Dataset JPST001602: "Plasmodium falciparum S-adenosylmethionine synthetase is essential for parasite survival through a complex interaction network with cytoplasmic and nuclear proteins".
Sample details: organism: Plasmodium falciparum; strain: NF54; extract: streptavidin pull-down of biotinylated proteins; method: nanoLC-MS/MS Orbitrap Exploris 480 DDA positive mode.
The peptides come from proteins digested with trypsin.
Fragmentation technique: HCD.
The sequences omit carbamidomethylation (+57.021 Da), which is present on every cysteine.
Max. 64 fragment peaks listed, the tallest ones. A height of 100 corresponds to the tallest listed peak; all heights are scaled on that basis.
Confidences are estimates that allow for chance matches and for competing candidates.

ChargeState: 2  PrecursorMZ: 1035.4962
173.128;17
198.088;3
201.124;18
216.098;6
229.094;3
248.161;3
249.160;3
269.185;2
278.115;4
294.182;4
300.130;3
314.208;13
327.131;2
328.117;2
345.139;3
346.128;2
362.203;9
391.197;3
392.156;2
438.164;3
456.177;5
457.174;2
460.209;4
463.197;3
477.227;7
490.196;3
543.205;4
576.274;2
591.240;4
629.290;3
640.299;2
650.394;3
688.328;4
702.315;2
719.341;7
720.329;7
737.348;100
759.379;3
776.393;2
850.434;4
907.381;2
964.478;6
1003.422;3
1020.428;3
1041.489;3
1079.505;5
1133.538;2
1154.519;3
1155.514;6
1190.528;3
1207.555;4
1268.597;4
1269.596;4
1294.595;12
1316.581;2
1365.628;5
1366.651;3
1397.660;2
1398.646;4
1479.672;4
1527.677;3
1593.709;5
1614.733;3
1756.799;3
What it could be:
  SIIYNNASQDNIPYDNTK: almost certain
Monoisotopic mass: 2068.9702 Da
Mass error: +3.7 ppm
Cleavages seen: 15 of 17
Peak identities:
y2+	248.161
y3+	362.203
y4+	477.227
y5+	640.299
y6+	737.348
y7+	850.434
y8+	964.478
y9+	1079.505
y10+	1207.555
y11+	1294.595
y12+	1365.628
y13+	1479.672
y14+	1593.709
y15+	1756.799
b2+	201.124
b3+	314.208
b7+	776.393
y4-NH3+	460.209
y6-H2O+	719.341
y6-NH3+	720.329
y10-NH3+	1190.528
b6-NH3+	688.328
b7-NH3+	759.379
a2+	173.128
internal SQ-H2O	198.088
internal SQ	216.098
internal NN	229.094
internal YN	278.115
internal NNA	300.130
internal IYN	391.197
internal YNN	392.156
internal YNNA	463.197
internal PYDN	490.196
internal PYDNT	591.240